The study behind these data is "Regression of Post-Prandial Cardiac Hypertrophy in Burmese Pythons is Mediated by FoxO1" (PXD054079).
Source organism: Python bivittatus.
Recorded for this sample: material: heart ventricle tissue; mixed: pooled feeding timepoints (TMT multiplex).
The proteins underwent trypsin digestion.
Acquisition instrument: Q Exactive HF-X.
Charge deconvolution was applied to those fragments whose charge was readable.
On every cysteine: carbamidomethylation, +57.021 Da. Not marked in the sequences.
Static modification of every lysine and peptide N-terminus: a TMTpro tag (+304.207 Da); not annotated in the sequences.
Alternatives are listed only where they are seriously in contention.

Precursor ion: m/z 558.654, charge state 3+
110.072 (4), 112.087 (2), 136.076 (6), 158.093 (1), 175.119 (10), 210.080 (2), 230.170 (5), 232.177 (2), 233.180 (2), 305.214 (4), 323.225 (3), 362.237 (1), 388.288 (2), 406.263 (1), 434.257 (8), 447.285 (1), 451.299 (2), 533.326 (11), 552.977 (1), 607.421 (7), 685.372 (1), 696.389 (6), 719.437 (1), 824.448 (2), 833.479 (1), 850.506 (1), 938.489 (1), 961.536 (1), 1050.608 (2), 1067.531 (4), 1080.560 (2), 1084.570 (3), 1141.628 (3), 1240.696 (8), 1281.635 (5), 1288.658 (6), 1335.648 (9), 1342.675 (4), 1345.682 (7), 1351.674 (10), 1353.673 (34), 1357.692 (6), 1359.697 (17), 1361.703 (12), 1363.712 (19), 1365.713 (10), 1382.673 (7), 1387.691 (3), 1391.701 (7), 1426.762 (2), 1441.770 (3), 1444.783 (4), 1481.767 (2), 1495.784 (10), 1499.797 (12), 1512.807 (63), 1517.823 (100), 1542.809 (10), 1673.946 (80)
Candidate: EVYQNEKR (0.90)
Modified residues: only the fixed ones | Matched intensity: 29% | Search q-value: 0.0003 | From protein: NAD(P) transhydrogenase, mitochondrial (LOC103052898, A0A9F2NHG5) | Position in protein: 60-67 | Precursor neutral mass: 1672.940 Da | Order not fixed by the main ion series: none
Interpreted peaks:
110.072 4 ?
112.087 2 imm. R-NH3
136.076 6 imm. Y
158.093 1 y1-NH3
175.119 10 y1
210.080 2 ?
230.170 5 ?
232.177 2 ?
233.180 2 ?
305.214 4 tag ion
323.225 3 ?
362.237 1 ?
388.288 2 ?
406.263 1 a1
434.257 8 b1
447.285 1 ?
451.299 2 ?
533.326 11 b2
552.977 1 precursor-NH3+++
607.421 7 y2
685.372 1 ?
696.389 6 b3
719.437 1 y3-NH3
824.448 2 b4
833.479 1 y4-NH3
850.506 1 y4
938.489 1 b5
961.536 1 y5-NH3
1050.608 2 ?
1067.531 4 b6
1080.560 2 ?
1084.570 3 ?
1141.628 3 y6
1240.696 8 y7
1281.635 5 ?
1288.658 6 ?
1335.648 9 ?
1342.675 4 ?
1345.682 7 ?
1351.674 10 ?
1353.673 34 ?
1357.692 6 ?
1359.697 17 ?
1361.703 12 ?
1363.712 19 ?
1365.713 10 ?
1382.673 7 ?
1387.691 3 ?
1391.701 7 ?
1426.762 2 ?
1441.770 3 ?
1444.783 4 ?
1481.767 2 ?
1495.784 10 ?
1499.797 12 ?
1512.807 63 ?
1517.823 100 ?
1542.809 10 ?
1673.946 80 precursor